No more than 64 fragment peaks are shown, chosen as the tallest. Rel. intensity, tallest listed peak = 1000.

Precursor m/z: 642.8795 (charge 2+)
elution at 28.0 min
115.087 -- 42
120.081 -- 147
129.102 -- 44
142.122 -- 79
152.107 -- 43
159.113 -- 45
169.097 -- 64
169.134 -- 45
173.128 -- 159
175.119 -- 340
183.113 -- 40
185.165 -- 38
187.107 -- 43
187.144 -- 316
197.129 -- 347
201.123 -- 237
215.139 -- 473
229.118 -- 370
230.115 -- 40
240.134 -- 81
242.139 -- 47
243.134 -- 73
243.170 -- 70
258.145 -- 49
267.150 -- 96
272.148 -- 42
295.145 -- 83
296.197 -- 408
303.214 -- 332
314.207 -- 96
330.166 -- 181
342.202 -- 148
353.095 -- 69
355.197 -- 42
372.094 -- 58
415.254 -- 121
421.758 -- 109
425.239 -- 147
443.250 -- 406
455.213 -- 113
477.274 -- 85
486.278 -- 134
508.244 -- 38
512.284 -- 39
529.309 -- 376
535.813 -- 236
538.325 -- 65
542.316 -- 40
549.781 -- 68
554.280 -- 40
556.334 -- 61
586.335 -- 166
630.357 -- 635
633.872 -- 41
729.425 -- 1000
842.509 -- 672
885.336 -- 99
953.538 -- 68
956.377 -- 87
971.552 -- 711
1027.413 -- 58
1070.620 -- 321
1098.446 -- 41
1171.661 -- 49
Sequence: LTVEIVTPEKR
Est. probability: 99%
Calculated mass: 1283.7449 Da; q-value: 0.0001; From protein: ATP synthase epsilon chain (atpC, Q1CX38); Location: 4-14; Order not shown by the fragments: P8-E9
Annotation: 175.119 is y(1); 303.214 is y(2); 529.309 is y(4); 630.357 is y(5); 729.425 is y(6); 842.509 is y(7); 421.758 is y(7)++; 971.552 is y(8); 486.278 is y(8)++; 1070.620 is y(9); 535.813 is y(9)++; 1171.661 is y(10); 586.335 is y(10)++; 215.139 is b(2); 314.207 is b(3); 443.250 is b(4); 556.334 is b(5); 512.284 is y(4)-NH3; 953.538 is y(8)-H2O; 477.274 is y(8)-H2O++; 197.129 is b(2)-H2O; 296.197 is b(3)-H2O; 425.239 is b(4)-H2O; 538.325 is b(5)-H2O; 187.144 is a(2); 415.254 is a(4); 633.872 is p-H2O++; 173.128 is int(TV-CO); 183.113 is int(TV-H2O); 201.123 is int(TV); 229.118 is int(VE); 240.134 is int(EK-H2O); 243.134 is int(EI); 258.145 is int(EK); 330.166 is int(TVE); 342.202 is int(VEI); 355.197 is int(PEK)

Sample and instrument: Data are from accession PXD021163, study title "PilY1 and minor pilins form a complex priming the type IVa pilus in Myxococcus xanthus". The sample comes from Myxococcus xanthus DK 1622. Recorded for this sample: strain: DK1622 derivative. Proteolysis was carried out with trypsin. Analysis was carried out on Q Exactive.